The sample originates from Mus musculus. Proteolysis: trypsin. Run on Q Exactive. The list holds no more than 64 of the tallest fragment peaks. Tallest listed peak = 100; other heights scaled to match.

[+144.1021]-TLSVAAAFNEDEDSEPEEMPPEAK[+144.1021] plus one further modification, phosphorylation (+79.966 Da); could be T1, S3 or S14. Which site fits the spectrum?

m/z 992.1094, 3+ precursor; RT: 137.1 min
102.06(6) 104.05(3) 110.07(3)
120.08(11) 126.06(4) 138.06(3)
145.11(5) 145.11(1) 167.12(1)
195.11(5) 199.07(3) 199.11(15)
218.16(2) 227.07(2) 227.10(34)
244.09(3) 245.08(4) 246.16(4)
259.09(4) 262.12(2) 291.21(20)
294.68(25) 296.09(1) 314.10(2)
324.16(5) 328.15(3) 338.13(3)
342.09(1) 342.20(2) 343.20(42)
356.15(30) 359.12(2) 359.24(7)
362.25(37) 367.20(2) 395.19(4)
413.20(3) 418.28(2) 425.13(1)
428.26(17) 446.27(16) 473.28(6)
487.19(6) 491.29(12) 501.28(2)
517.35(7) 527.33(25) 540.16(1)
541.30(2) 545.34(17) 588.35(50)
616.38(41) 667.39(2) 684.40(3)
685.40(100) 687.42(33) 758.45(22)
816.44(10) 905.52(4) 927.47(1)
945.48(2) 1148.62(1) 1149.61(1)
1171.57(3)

What is seen for b5+ at 616.38, b6+ at 687.42 and b7+ at 758.45 fits S14 and does not fit S3. b5+ at 616.38, b6+ at 687.42 and b7+ at 758.45 can be matched with the modification on S14, but not with it on T1. [+144.1021]-TLSVAAAFNEDEDS[+79.9663]EPEEMPPEAK[+144.1021], modified at S14.

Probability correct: 0.99
Fragment matches:
ion	m/z
Imm-E	102.06
Imm-M	104.05
Imm-F	120.08
cleaved tag	145.11
PP-CO internal	167.12
PP internal	195.11
EP-CO internal	199.11
a1+	218.16
ED-H2O internal	227.07
EP internal	227.10
NE internal	244.09
ED internal	245.08
b1+	246.16
EE internal	259.09
FN internal	262.12
y1+	291.21
y4++	294.68
PPE internal	324.16
EPE-H2O internal	338.13
y5++	343.20
EPE internal	356.15
NED internal	359.12
b2+	359.24
y2+	362.25
PPEA internal	395.19
a3+	418.28
b3-H2O+	428.26
b3+	446.27
y3-H2O+	473.28
PEEM internal	487.19
y3+	491.29
a4+	517.35
b4-H2O+	527.33
b4+	545.34
y4+	588.35
b5+	616.38
y5-H2O+	667.39
y5+	685.40
b6+	687.42
b7+	758.45
y6+	816.44
b8+	905.52
y7-H2O+	927.47
y7+	945.48
b10+	1148.62
y9+	1171.57